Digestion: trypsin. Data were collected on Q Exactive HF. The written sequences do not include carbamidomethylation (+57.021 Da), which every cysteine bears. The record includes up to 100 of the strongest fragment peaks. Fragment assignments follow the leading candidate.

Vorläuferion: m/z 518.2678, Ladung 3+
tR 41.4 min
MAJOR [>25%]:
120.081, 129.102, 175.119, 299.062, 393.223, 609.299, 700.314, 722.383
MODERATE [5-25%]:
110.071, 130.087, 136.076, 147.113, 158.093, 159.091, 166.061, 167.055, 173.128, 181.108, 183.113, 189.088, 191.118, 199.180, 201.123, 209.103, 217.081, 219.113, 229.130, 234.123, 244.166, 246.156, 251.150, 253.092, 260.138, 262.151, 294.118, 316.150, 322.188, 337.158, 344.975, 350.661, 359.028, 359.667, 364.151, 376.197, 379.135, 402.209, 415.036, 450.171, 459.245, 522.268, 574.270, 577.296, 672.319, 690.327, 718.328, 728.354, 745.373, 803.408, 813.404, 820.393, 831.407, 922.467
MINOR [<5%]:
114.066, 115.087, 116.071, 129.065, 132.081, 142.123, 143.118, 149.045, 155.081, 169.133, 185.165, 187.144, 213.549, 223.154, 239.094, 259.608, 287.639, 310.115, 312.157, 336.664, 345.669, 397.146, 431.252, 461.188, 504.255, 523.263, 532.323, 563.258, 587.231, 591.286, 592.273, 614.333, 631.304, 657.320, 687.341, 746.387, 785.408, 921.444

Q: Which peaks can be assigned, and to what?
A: y1 +R 175.12; y2 +A 246.16; y3 +F 393.22; y4 +E 522.27; y5 +S 609.30; y6 +I 722.38; b2 +IH 251.15; b3 +A 322.19; b4 +H 459.25; b5 +D 574.27; b5^2 287.64; b6^2 +G 316.15; b7 +S 718.33; b7^2 359.67; b8 +L 831.41; y1-17 158.09; y2-17 229.13; y3-17 376.20; y4-18 504.26; y5-18 591.29; y5-17 592.27; b7-18 700.31; b7-18^2 350.66; b8-18 813.40; a2 223.15; a4 431.25; a7 690.33; int(SL-28) 173.13; int(HA-28) 181.11; int(SL-18) 183.11; int(SE-28) 189.09; int(FA-28) 191.12; int(SL) 201.12; int(HA) 209.10; int(SE) 217.08; int(FA) 219.11; int(HD) 253.09; int(HDG) 310.12; int(SEF) 364.15; int(HDGS) 397.15; int(HAHD) 461.19; immonium H 110.07; immonium F 120.08

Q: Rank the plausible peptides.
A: IHAHDGSLISEFAR
Estimated probability: 0.99

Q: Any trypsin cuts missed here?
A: Count: 0.

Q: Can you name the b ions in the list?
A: b2, b3, b4, b5, b6, b7 and b8.

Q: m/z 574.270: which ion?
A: That's b5 at m/z 574.270, in other words the first 5 residues (IHAHD), charge 1+.